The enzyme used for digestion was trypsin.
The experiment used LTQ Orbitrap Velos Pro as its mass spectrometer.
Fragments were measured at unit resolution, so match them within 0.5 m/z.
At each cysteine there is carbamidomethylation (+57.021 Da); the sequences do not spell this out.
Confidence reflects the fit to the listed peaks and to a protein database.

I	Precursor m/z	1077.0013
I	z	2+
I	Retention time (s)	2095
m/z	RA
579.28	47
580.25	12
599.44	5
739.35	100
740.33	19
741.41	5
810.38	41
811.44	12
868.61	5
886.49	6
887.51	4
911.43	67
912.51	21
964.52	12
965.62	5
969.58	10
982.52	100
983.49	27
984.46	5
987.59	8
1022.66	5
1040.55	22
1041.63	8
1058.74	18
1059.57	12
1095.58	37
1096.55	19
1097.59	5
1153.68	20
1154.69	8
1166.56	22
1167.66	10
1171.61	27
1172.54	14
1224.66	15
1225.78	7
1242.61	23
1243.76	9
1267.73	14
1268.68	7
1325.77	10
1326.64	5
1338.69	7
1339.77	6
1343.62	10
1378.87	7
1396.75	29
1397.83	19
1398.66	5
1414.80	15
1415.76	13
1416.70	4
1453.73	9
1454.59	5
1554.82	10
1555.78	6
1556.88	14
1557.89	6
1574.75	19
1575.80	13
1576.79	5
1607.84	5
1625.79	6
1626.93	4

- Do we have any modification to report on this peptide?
  No modification to report.

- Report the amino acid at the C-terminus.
  Arginine, i.e. R.

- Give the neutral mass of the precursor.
  The value is 2151.988 Da, the product of (m/z − 1.00728) and 2.

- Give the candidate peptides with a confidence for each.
  VDEALATDATAIATACPFCR (high, 99%)

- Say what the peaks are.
  579.28	y4
739.35	y5
810.38	y6
911.43	y7
982.52	y8
1095.58	y9
1166.56	y10
1267.73	y11
1338.69	y12
1453.73	y13
1554.82	y14
1625.79	y15
599.44	b6
886.49	b9
987.59	b10
1171.61	b12
1242.61	b13
1343.62	b14
1414.80	b15
1574.75	b16
964.52	y8-H2O
1607.84	y15-H2O
969.58	b10-H2O
1040.55	b11-H2O
1153.68	b12-H2O
1224.66	b13-H2O
1325.77	b14-H2O
1396.75	b15-H2O
580.25	y4 M+1
740.33	y5 M+1
811.44	y6 M+1
887.51	b9 M+1
912.51	y7 M+1
965.62	y8-H2O M+1
983.49	y8 M+1
1041.63	b11-H2O M+1
1096.55	y9 M+1
1154.69	b12-H2O M+1
1167.66	y10 M+1
1172.54	b12 M+1
1225.78	b13-H2O M+1
1243.76	b13 M+1
1268.68	y11 M+1
1326.64	b14-H2O M+1
1339.77	y12 M+1
1397.83	b15-H2O M+1
1415.76	b15 M+1
1454.59	y13 M+1
1555.78	y14 M+1
1575.80	b16 M+1
1626.93	y15 M+1

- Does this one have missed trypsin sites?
  The peptide contains none.

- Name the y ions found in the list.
  y4, y5, y6, y7, y8, y9, y10, y11, y12, y13, y14 and y15.

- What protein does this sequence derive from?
  4Fe-4S dicluster domain-containing protein (J8J21_05470, A0ABD4PVY1), residues 671 to 690 (other genes whose proteins hold it: 2).